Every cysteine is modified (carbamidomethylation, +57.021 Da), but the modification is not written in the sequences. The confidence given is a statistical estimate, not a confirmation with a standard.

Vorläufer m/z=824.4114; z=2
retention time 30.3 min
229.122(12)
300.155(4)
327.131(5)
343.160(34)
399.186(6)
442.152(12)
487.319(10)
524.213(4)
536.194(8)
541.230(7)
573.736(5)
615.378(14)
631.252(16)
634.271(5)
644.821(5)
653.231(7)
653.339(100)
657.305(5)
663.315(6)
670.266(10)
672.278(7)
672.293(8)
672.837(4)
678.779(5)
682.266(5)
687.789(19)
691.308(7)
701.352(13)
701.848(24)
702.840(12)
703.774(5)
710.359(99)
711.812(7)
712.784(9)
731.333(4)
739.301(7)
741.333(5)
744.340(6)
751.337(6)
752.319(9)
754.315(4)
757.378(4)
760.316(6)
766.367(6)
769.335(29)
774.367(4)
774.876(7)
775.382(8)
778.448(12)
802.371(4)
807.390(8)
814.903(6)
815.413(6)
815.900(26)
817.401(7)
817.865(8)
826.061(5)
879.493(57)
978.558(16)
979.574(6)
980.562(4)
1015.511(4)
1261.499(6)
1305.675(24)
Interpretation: VENPDDVTYQNIIK
Assignment confidence: confident
Theoretical neutral mass: 1646.8152 Da
Cleavages seen: 8 of 13
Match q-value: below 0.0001
Neutral mass: 1646.808 Da
Annotated peaks: y11^2+ 653.339 | y12^2+ 710.359 | y7 879.493 | b3 343.160 | b7 769.335 | parent-NH3^2+ 815.900 | y12-NH3^2+ 701.848 | y11 1305.675 | y8 978.558 | y5 615.378 | y12-H2O^2+ 701.352 | y6 778.448 | b2 229.122 | y4 487.319 | b6 670.266 | b7-NH3 752.319 | y13^2+ isotope 775.382 | y13^2+ 774.876 | b6-NH3 653.231 | parent-H2O^2+ 815.413 | b7-H2O 751.337 | y13-NH3^2+ 766.367 | y11-NH3^2+ 644.821 | int NPD 327.131

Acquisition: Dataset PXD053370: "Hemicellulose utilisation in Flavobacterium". Organism: Flavobacterium sp. F52. The sample: strain: DSM2064 (UW101); material: whole cells; medium: minimal A medium with xyloglucan. Enzymatic digestion was performed using trypsin. The instrument in this experiment was Orbitrap Fusion.